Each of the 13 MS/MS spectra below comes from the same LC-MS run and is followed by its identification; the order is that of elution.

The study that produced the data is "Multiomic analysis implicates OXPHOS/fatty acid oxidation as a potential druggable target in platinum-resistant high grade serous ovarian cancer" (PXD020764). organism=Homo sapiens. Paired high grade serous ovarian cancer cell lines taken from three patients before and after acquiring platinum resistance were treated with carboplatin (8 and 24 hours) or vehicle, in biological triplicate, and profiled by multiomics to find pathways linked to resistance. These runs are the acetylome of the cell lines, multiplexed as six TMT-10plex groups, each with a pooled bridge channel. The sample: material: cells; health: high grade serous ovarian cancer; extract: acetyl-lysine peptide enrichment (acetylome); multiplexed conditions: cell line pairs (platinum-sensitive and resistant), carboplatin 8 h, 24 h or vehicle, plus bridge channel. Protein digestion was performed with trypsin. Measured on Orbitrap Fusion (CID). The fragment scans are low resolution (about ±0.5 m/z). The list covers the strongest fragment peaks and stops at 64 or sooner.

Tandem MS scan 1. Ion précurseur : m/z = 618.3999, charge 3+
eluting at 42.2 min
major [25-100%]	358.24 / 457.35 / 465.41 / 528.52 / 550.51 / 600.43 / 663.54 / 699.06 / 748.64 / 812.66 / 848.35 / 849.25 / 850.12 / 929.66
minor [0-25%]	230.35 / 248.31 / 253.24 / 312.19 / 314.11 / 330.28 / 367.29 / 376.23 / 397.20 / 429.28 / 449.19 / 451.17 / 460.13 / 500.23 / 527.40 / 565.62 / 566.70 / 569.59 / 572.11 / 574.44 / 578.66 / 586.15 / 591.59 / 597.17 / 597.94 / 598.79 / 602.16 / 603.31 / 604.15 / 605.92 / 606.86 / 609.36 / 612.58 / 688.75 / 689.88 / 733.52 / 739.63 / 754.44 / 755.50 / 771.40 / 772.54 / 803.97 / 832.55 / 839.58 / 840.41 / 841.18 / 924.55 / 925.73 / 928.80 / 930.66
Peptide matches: {"(+229.16)-QVAPEK(+42.01)PVK(+229.16)K(+229.16)": "99%"}
Mods: a TMT 6/10/11-plex tag on the N-terminus, acetylation on K6, a TMT 6/10/11-plex tag on K9 and a TMT 6/10/11-plex tag on K10 | Mass error: +1.3 ppm | Neutral mass: 1852.178 Da | Stretches of unproven order: P4-E5
What each peak is:
376.23 → y1
733.52 → y2
832.55 → y3
929.66 → y4
465.41 → y4^2
550.51 → y5^2
663.54 → y7^2
699.06 → y8^2
748.64 → y9^2
358.24 → b1
457.35 → b2
754.44 → b5
924.55 → b6
605.92 → y6-H2O^2
330.28 → a1
429.28 → a2
367.29 → y2^2 or y5^3
739.63 → b9^2 or y9-H2O^2
612.58 → precursor-H2O^3
755.50 → b5 13C
925.73 → b6 13C
930.66 → y4 13C

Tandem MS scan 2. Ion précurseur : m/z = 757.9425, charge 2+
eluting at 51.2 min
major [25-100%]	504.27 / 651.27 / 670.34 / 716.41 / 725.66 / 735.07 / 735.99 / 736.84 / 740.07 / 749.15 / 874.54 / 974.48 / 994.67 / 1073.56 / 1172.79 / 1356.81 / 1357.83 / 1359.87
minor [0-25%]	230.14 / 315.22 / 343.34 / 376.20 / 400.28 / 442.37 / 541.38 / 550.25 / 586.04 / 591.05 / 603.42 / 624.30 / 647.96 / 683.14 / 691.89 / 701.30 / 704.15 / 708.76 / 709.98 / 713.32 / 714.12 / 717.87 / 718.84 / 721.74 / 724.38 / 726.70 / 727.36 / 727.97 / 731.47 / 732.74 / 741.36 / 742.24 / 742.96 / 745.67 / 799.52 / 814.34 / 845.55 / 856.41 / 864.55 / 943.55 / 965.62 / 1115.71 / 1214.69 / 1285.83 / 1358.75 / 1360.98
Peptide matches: {"(+229.16)-IVVEEGSK(+42.01)NIR": "99%"}
Mods: a TMT 6/10/11-plex tag on the N-terminus and acetylation on K8 | Mass error: +2.5 ppm | Neutral mass: 1513.870 Da | Stretches of unproven order: K8-R11
What each peak is:
716.41 → y6
845.55 → y7
974.48 → y8
1073.56 → y9
1172.79 → y10
343.34 → b1
442.37 → b2
541.38 → b3
670.34 → b4
799.52 → b5
856.41 → b6
943.55 → b7
315.22 → a1
749.15 → precursor-H2O^2

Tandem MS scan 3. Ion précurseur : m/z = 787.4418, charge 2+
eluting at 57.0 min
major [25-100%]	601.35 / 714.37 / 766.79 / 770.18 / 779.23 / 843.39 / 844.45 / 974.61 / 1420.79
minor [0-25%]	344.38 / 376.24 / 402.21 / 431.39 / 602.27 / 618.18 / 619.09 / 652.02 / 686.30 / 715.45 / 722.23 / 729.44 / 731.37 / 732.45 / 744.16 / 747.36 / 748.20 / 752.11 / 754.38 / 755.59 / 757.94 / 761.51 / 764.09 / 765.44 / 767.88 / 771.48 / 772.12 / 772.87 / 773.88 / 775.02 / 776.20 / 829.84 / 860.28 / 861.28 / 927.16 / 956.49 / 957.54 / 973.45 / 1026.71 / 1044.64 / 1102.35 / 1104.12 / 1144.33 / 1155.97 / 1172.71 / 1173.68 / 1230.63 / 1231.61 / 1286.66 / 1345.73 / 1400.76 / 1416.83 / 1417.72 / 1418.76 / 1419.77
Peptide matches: {"(+229.16)-NSK(+42.01)IEISELNR": "99%"}
Mods: a TMT 6/10/11-plex tag on the N-terminus and acetylation on K3 | Mass error: +1.0 ppm | Neutral mass: 1572.869 Da | Stretches of unproven order: S2-K3, S7-E8, L9-R11
What each peak is:
402.21 → y3
618.18 → y5
731.37 → y6
860.28 → y7
973.45 → y8
1230.63 → y10
601.35 → b3
714.37 → b4
843.39 → b5
956.49 → b6
1172.71 → b8
779.23 → precursor-NH3^2
602.27 → b3 13C

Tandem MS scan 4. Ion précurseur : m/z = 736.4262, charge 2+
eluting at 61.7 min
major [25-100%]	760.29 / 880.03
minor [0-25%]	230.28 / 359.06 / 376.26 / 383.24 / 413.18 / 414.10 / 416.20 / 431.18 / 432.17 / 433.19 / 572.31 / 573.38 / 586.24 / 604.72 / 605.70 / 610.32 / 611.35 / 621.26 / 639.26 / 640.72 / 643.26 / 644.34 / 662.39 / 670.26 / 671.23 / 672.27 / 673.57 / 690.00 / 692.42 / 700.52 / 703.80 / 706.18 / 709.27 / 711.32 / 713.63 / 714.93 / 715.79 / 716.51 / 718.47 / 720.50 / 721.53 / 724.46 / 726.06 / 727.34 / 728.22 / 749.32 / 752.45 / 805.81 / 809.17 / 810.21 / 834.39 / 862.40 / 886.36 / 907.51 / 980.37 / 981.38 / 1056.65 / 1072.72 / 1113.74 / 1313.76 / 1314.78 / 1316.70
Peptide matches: {"(+229.16)-EGK(+42.01)YIPLPQR": "90%"}
Mods: a TMT 6/10/11-plex tag on the N-terminus and acetylation on K3 | Mass error: -1.3 ppm | Neutral mass: 1470.838 Da | Stretches of unproven order: P6-L7, P8-R10
What each peak is:
610.32 → y5
1056.65 → y8
1113.74 → y9
586.24 → b3
749.32 → b4
862.40 → b5
1072.72 → b7
834.39 → a5
727.34 → precursor-H2O^2
611.35 → y5 13C

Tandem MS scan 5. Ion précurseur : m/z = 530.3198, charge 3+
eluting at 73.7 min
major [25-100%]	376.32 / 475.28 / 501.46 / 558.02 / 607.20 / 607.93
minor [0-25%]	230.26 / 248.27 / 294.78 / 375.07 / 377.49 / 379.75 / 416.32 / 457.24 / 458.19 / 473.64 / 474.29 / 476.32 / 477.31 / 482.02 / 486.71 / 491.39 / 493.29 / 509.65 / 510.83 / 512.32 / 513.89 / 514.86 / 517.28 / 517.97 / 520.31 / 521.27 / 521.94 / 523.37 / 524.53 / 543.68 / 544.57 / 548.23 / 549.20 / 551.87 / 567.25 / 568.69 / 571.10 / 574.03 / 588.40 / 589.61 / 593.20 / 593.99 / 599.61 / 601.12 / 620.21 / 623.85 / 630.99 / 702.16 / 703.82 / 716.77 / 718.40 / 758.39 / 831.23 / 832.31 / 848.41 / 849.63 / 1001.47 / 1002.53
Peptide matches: {"(+229.16)-FGNPGEK(+42.01)LVK(+229.16)": "99%"}
Mods: a TMT 6/10/11-plex tag on the N-terminus, acetylation on K7 and a TMT 6/10/11-plex tag on K10 | Mass error: -0.9 ppm | Neutral mass: 1587.938 Da | Stretches of unproven order: F1-N3, P4-E6
What each peak is:
376.32 → y1
475.28 → y2
588.40 → y3
294.78 → y3^2
379.75 → y4^2
521.27 → y7^2
548.23 → b3
1001.47 → b7
501.46 → b7^2
558.02 → b8^2
512.32 → y7-H2O^2
607.20 → b9^2 or y9^2
377.49 → y1 13C
476.32 → y2 13C
1002.53 → b7 13C

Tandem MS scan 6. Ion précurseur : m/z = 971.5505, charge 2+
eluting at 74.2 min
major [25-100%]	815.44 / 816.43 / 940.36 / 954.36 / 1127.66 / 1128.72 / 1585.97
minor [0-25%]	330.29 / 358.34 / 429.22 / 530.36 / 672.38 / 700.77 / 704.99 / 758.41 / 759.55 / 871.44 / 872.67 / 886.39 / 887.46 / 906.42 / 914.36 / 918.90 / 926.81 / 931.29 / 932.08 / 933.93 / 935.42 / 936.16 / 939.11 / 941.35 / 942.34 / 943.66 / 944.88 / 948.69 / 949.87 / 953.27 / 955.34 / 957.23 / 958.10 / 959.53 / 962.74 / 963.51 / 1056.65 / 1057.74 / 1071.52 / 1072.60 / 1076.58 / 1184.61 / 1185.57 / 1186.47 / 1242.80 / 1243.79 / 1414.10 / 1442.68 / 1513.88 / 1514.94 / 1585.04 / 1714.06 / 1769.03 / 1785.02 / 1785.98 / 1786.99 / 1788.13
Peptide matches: {"(+229.16)-QATK(+42.01)DAGQISGLNVLR": "99%"}
Mods: a TMT 6/10/11-plex tag on the N-terminus and acetylation on K4 | Mass error: +0.9 ppm | Neutral mass: 1941.086 Da | Stretches of unproven order: S10-R16
What each peak is:
758.41 → y7
871.44 → y8
1056.65 → y10
1127.66 → y11
1242.80 → y12
1513.88 → y14
1585.04 → y15
358.34 → b1
429.22 → b2
530.36 → b3
815.44 → b5
886.39 → b6
943.66 → b7
1071.52 → b8
1184.61 → b9
330.29 → a1
672.38 → a4
962.74 → precursor-H2O^2
816.43 → b5 13C
887.46 → b6 13C
1057.74 → y10 13C
1243.79 → y12 13C

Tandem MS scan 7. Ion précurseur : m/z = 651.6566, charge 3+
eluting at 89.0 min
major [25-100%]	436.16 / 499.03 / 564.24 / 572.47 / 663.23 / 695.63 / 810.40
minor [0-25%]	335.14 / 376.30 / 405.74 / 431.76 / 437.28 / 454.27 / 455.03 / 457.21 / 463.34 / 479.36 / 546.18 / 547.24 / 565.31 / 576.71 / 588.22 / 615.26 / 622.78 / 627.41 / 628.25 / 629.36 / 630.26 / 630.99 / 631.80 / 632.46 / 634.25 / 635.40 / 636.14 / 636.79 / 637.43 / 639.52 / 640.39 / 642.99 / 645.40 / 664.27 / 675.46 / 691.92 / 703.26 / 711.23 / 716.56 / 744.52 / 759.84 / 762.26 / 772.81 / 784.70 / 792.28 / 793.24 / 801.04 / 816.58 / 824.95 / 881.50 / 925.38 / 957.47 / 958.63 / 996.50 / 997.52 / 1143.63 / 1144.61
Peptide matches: {"(+229.16)-GK(+42.01)MSSYAFFVQTC(+57.02)R": "99%"}
Mods: a TMT 6/10/11-plex tag on the N-terminus, acetylation on K2 and carbamidomethylation on C13 | Mass error: -0.4 ppm | Neutral mass: 1951.948 Da | Stretches of unproven order: G1-K2, M3-S4, C13-R14
What each peak is:
335.14 → y2
436.16 → y3
564.24 → y4
663.23 → y5
810.40 → y6
405.74 → y6^2
957.47 → y7
479.36 → y7^2
457.21 → b2
675.46 → b4
762.26 → b5
925.38 → b6
463.34 → b6^2
996.50 → b7
499.03 → b7^2
1143.63 → b8
572.47 → b8^2
695.63 → b10^2
546.18 → y4-H2O
792.28 → y6-H2O
630.99 → y10-H2O^2
588.22 → b3 or y9-NH3^2
437.28 → y3 13C
565.31 → y4 13C
664.27 → y5 13C
958.63 → y7 13C
997.52 → b7 13C
1144.61 → b8 13C

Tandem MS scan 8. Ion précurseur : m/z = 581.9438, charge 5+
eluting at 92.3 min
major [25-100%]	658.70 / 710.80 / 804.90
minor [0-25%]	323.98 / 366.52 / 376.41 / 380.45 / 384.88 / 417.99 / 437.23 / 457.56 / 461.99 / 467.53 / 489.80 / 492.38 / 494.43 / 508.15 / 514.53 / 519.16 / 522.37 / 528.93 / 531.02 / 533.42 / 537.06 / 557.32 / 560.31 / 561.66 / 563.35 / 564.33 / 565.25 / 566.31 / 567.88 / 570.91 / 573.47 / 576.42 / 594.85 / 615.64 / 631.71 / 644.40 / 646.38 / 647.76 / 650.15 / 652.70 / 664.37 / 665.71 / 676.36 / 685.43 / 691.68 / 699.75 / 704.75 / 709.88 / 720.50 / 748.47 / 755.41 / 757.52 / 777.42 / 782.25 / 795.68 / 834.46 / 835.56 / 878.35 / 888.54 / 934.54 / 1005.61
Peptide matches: {"(+229.16)-YVATLGVEVHPLVFHTNRGPIK(+229.16)": "99%"}
Mods: a TMT 6/10/11-plex tag on the N-terminus and a TMT 6/10/11-plex tag on K22 | Mass error: +2.8 ppm | Neutral mass: 2904.683 Da | Stretches of unproven order: Y1-V2, V9-H15, T16-I21
What each peak is:
376.41 → y1
508.15 → y7^2
615.64 → y14^3
658.70 → y15^3
691.68 → y16^3
710.80 → y17^3
748.47 → y18^3
492.38 → b2
563.35 → b3
664.37 → b4
777.42 → b5
834.46 → b6
646.38 → b4-H2O
650.15 → b10^2 or y9^2
804.90 → y12^2 or b13^2
835.56 → b6 13C

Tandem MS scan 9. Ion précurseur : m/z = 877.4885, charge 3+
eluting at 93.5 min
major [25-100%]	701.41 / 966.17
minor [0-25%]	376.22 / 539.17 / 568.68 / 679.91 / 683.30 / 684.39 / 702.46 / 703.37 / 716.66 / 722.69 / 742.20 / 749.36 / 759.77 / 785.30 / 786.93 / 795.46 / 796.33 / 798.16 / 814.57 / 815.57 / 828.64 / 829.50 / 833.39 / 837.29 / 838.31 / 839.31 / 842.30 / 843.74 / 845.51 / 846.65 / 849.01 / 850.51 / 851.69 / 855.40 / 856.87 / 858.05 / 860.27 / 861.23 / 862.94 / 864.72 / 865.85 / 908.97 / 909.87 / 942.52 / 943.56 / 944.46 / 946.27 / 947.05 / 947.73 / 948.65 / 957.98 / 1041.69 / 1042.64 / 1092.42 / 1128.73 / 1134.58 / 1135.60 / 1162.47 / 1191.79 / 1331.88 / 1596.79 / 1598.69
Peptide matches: {"(+229.16)-GTEC(+57.02)VK(+42.01)STPVTSAVQIPEVK(+229.16)": "90%"}
Mods: a TMT 6/10/11-plex tag on the N-terminus, carbamidomethylation on C4, acetylation on K6 and a TMT 6/10/11-plex tag on K20 | Mass error: +1.3 ppm | Neutral mass: 2629.444 Da | Stretches of unproven order: G1-T8, P9-A13, P17-V19
What each peak is:
376.22 → y1
701.41 → y4
814.57 → y5
942.52 → y6
1041.69 → y7
1134.58 → b8
795.46 → b13^2
908.97 → b15^2
702.46 → y4 13C
1135.60 → b8 13C

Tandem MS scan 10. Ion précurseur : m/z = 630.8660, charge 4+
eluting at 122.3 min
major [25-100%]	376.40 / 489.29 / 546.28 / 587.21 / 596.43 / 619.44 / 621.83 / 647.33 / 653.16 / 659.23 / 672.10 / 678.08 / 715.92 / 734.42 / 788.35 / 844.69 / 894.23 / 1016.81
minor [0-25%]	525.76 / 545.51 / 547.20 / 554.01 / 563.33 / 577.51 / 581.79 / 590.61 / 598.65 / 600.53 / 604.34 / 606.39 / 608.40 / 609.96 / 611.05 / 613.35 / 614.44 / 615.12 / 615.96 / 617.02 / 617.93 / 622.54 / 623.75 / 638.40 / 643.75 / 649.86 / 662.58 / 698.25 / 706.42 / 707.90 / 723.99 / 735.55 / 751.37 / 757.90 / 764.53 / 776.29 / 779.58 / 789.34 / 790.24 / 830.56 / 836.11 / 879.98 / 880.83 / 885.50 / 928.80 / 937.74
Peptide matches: {"(+229.16)-GRFYAFGRVFSGLVSTGLK(+229.16)": "98%"}
Mods: a TMT 6/10/11-plex tag on the N-terminus and a TMT 6/10/11-plex tag on K19 | Mass error: -2.8 ppm | Neutral mass: 2519.435 Da | Stretches of unproven order: G1-V9, S11-G12
What each peak is:
376.40 → y1
489.29 → y2
546.28 → y3
647.33 → y4
734.42 → y5
619.44 → y10^2
715.92 → b10^2
788.35 → b12^2
844.69 → b13^2
894.23 → b14^2
596.43 → b14^3
937.74 → b15^2
659.23 → b16^3
1016.81 → b17^2
678.08 → b17^3
547.20 → y3 13C
735.55 → y5 13C

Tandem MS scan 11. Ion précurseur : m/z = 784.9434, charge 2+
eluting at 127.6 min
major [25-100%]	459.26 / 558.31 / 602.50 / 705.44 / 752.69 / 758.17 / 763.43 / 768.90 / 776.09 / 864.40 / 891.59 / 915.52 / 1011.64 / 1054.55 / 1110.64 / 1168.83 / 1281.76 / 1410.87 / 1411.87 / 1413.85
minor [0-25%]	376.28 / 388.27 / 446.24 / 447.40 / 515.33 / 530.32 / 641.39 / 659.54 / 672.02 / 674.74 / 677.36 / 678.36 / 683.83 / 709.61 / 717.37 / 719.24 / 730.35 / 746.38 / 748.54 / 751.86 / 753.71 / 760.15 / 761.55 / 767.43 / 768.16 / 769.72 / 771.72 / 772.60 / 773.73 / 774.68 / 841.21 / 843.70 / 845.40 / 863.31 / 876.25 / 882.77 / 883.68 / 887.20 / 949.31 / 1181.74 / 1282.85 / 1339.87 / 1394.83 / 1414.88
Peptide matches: {"(+229.16)-GTAVFWYNLLR": "99%"}
Mods: a TMT 6/10/11-plex tag on the N-terminus | Mass error: +0.5 ppm | Neutral mass: 1567.872 Da | Stretches of unproven order: G1-T2, N8-L9
What each peak is:
515.33 → y4
678.36 → y5
864.40 → y6
1011.64 → y7
1110.64 → y8
1181.74 → y9
388.27 → b2
459.26 → b3
558.31 → b4
705.44 → b5
891.59 → b6
1054.55 → b7
1281.76 → b9
1394.83 → b10
530.32 → a4
776.09 → precursor-H2O^2

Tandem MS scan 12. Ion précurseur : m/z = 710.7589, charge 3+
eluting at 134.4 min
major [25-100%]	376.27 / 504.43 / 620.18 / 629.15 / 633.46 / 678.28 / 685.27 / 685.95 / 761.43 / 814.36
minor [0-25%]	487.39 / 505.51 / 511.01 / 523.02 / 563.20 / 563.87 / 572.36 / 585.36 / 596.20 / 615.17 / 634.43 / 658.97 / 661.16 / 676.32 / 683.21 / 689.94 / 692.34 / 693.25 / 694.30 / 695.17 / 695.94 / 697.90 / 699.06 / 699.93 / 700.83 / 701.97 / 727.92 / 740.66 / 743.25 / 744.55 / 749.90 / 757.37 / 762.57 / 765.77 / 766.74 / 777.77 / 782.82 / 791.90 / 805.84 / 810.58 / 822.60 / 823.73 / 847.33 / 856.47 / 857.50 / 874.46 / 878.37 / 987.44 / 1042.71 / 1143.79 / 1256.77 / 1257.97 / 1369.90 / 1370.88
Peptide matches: {"(+229.16)-LLETK(+42.01)WTLLQEQK(+229.16)": "99%"}
Mods: a TMT 6/10/11-plex tag on the N-terminus, acetylation on K5 and a TMT 6/10/11-plex tag on K13 | Mass error: +2.2 ppm | Neutral mass: 2129.255 Da | Stretches of unproven order: L1-E3, T4-W6
What each peak is:
376.27 → y1
504.43 → y2
633.46 → y3
761.43 → y4
874.46 → y5
987.44 → y6
585.36 → b3
1042.71 → b6
1143.79 → b7
572.36 → b7^2
1256.77 → b8
629.15 → b8^2
1369.90 → b9
685.27 → b9^2
749.90 → b10^2
814.36 → b11^2
878.37 → b12^2
487.39 → y2-NH3
744.55 → y4-NH3
620.18 → b8-H2O^2
856.47 → b5 or y5-H2O
505.51 → y2 13C
634.43 → y3 13C
762.57 → y4 13C
1370.88 → b9 13C

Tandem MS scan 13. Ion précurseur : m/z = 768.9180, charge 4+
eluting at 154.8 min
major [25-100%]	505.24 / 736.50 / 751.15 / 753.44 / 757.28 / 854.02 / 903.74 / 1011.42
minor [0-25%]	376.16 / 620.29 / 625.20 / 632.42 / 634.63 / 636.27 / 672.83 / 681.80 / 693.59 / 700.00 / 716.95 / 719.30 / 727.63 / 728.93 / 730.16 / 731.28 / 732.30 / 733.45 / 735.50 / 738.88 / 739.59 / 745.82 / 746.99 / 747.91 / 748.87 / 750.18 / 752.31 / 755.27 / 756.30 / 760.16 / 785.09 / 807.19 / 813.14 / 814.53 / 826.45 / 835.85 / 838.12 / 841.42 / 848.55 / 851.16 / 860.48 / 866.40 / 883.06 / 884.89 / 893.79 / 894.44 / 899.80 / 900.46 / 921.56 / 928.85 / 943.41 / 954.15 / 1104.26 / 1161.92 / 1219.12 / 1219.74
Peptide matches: {"(+229.16)-GILTLK(+42.01)YPIEHGIVTNWDDMEK(+229.16)": "99%"}
Mods: a TMT 6/10/11-plex tag on the N-terminus, acetylation on K6 and a TMT 6/10/11-plex tag on K22 | Mass error: +0.7 ppm | Neutral mass: 3071.643 Da | Stretches of unproven order: G1-I13
What each peak is:
376.16 → y1
505.24 → y2
636.27 → y3
751.15 → y4
866.40 → y5
854.02 → b13^2
903.74 → b14^2
954.15 → b15^2
1011.42 → b16^2
1104.26 → b17^2
736.50 → b17^3
1161.92 → b18^2
1219.12 → b19^2
752.31 → y4 13C